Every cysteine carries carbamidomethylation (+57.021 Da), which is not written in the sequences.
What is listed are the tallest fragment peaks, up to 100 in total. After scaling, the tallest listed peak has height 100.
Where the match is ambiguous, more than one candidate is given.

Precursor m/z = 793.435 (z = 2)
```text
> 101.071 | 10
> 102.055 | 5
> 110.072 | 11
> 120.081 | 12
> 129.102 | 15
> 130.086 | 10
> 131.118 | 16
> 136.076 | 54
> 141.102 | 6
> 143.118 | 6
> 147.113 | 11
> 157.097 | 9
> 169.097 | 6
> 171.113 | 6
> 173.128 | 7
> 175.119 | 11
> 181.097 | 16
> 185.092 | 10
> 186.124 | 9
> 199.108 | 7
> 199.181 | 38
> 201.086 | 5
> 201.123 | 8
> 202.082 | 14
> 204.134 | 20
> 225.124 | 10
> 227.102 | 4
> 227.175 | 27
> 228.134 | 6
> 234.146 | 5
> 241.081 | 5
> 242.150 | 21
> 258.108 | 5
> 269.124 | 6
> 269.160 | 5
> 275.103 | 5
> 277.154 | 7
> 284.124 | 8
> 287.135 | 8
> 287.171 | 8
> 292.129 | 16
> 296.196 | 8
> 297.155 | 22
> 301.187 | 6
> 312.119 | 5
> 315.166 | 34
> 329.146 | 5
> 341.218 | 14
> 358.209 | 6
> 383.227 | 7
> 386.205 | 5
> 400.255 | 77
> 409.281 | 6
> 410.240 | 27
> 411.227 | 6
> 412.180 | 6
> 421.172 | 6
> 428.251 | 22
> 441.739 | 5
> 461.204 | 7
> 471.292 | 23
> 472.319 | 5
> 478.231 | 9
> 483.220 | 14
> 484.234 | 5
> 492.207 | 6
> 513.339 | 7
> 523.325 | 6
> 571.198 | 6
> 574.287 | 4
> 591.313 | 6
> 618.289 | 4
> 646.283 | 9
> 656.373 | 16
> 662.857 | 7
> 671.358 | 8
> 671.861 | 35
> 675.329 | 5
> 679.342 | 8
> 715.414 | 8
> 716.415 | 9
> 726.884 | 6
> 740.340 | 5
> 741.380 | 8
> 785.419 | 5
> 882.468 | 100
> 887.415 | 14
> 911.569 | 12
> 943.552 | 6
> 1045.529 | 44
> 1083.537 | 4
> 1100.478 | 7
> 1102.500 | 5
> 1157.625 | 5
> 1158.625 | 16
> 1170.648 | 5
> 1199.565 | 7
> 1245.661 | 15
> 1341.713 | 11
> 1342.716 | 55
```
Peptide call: no confident match

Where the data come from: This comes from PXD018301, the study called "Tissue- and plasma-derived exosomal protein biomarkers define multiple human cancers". The study covers Homo sapiens and Mus musculus. Digestion was done with trypsin. Tandem mass spectra were obtained by HCD.